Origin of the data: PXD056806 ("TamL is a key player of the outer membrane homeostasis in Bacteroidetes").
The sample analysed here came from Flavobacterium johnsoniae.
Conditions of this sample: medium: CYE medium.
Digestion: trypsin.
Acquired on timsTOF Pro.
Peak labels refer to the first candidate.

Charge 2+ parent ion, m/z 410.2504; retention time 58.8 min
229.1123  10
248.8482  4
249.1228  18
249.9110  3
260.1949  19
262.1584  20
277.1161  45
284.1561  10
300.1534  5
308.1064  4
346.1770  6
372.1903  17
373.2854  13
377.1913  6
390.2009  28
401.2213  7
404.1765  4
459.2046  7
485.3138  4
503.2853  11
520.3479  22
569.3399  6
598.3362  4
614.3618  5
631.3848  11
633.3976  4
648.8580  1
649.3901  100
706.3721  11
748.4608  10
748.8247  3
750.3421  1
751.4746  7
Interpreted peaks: 260.1949 = y2 | 373.2854 = y3 | 520.3479 = y4 | 649.3901 = y5 | 748.4608 = y6 | 300.1534 = b3 | 631.3848 = y5-H2O | 249.1228 = int EF-CO | 277.1161 = int EF | 372.1903 = int EFL-H2O | 390.2009 = int EFL | 503.2853 = int EFLL
ID: AVEFLLK (99%)
Elemental formula: C40H66N8O10
Calculated mass: 818.4902 Da
Mass error: -4.8 ppm
Explained intensity: 70%
Cleavages seen: 5 of 6